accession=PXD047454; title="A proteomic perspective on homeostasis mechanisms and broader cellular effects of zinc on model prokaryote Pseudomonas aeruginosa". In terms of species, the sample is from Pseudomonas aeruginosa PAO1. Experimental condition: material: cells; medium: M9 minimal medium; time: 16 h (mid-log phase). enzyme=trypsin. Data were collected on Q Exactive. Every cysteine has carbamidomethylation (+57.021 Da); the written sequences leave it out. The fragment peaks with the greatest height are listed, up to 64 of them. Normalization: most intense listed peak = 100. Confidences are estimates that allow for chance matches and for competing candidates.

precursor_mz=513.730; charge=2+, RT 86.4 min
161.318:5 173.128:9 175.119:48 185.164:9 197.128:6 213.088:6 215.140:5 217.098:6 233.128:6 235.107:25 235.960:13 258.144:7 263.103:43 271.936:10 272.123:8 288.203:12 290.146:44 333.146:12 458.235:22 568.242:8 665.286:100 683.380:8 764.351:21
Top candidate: FDVPYDDR 99%
Chemical formula: C46H63N11O16
Calculated mass: 1025.4454 Da
Intensity explained: 71%
Backbone bonds with an ion: 5 of 7
Organism: Pseudomonas aeruginosa
Residues the ladder does not order: F1-D2, Y5-D6
Fragment annotation:
y5: 665.286
y1: 175.119
y2: 290.146
b2: 263.103
a2: 235.107
y6: 764.351
y5^2: 333.146
y4: 568.242
internal-VP: 197.128